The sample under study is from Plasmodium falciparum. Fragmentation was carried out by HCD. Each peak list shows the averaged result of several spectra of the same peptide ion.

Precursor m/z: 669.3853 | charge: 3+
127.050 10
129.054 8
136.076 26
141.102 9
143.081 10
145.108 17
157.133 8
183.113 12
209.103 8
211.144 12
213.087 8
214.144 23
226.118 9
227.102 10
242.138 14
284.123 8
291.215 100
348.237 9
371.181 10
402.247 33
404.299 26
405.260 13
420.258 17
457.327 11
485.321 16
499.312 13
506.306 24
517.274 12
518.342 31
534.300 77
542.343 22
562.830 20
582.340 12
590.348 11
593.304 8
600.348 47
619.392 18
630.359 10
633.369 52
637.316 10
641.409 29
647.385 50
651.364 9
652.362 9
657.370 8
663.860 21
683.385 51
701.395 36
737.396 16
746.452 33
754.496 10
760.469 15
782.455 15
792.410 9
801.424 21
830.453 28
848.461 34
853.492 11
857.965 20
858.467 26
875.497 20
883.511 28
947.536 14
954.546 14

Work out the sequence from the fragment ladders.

Taking the precursor at m/z 669.3853 with its charge of 3+, we get a neutral mass of 2005.134 Da.

Series: y; read from: C-terminus; start: water plus a proton (19.018):
y1 291.215: +272.197 = K(+144.10)
y2 420.258: +129.043 = E
y3 534.300: +114.042 = N
y4 647.385: +113.085 = L/I
y5 760.469: +113.084 = L/I
y6 875.497: +115.028 = D
Remainder from the last y ion to MH+: 1130.64 = an unresolved gap

b series read N-terminus first; origin at a proton (1.007):
b? 485.321: +484.314 = an unresolved gap
b? 600.348: +115.027 = D
b? 701.395: +101.047 = T
b? 848.461: +147.066 = F
b? 947.536: +99.075 = V

Between the cleavages of b 947.536 and y 875.497, by the precursor mass: 184.12 = tentatively A + L/I, order unknown

That gives <484.314>DTFV<184.12>DLLNEK(itraq4); these steps do not settle the rest. Leu and Ile weigh the same, so both are written L.

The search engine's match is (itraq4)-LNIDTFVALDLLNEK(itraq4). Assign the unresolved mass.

- (itraq4)-LNI: calculated 484.313, observed 484.314
- AL: calculated 184.121, observed 184.12
The whole peptide comes to 2005.134 Da, against 2005.134 measured.

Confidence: secure
Identified fragments: 291.215 is y1+ +K(itraq4), 420.258 is y2+ +E, 534.300 is y3+ +N, 647.385 is y4+ +L, 760.469 is y5+ +L, 875.497 is y6+ +D, 485.321 is b3+ +(itraq4)-LNI, 600.348 is b4+ +D, 701.395 is b5+ +T, 848.461 is b6+ +F, 947.536 is b7+ +V, 402.247 is y2-H2O+, 517.274 is y3-NH3+, 630.359 is y4-NH3+, 858.467 is y6-NH3+, 582.340 is b4-H2O+, 683.385 is b5-H2O+, 830.453 is b6-H2O+, 457.327 is a3+, 145.108 is cleaved tag